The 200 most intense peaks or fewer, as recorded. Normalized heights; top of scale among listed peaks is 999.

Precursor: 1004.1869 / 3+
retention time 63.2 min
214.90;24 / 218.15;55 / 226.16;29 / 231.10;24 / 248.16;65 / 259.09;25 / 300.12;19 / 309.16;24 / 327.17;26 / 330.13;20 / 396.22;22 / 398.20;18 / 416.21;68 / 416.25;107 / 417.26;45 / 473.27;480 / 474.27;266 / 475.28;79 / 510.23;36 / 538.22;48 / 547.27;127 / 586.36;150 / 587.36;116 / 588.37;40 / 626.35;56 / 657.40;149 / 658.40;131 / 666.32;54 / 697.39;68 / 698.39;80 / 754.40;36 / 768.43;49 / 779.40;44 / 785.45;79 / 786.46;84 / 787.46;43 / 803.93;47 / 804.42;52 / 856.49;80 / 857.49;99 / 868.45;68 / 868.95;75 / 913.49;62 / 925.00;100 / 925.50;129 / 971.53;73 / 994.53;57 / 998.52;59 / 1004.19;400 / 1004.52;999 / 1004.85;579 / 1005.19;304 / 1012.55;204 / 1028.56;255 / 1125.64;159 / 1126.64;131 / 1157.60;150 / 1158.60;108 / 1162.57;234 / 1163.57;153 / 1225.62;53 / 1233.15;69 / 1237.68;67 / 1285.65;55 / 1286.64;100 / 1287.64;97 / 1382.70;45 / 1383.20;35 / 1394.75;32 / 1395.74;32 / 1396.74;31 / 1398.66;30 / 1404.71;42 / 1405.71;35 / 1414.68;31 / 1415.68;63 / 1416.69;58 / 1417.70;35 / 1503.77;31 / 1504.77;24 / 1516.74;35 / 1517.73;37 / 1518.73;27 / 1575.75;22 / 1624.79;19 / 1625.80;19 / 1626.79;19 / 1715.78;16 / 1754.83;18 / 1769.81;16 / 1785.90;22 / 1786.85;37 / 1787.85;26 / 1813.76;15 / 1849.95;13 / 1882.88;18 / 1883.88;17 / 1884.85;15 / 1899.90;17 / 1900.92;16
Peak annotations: y2 (248.16) | int(PSD) (300.12) | b3 (330.13) | a5 (510.23) | b5 (538.22) | y5 (547.27) | b6 (666.32) | b14^2+ (754.40) | b7 (779.40) | b15^2+ (803.93) | b15^2+ iso1 (804.42) | b16^2+ (868.45) | b16^2+ iso1 (868.95) | b17^2+ (925.00) | b17^2+ iso1 (925.50) | precursor^3+ (1004.19) | precursor^3+ iso1 (1004.52) | precursor^3+ iso2 (1004.85) | precursor^3+ iso3 (1005.19) | y10 (1162.57) | y10 iso1 (1163.57) | b11 (1225.62) | y12 (1404.71) | y12 iso1 (1405.71) | y13 (1503.77) | y13 iso1 (1504.77)
Top candidate: AEEAHKIFEGLGPKVELPLYNQPSDTK
Confidence: highly likely, 90%
Modified residues: none
Chemical formula: C136H212N34O43
Monoisotopic mass: 3009.5448 Da
Mass error: -2.0 ppm
Intensity explained: 43%
Backbone bonds with an ion: 11 of 26
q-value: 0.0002
Protein's organism: Mus musculus
Observed mass: 3009.539 Da

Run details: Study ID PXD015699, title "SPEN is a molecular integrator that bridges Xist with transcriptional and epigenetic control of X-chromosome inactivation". The sample analysed here came from Mus musculus. Experimental condition: material: nuclear extract; extract: GFP-trap immunoprecipitate. Digestion enzyme: trypsin. Fragmentation was carried out by HCD, with Q Exactive HF-X as the instrument.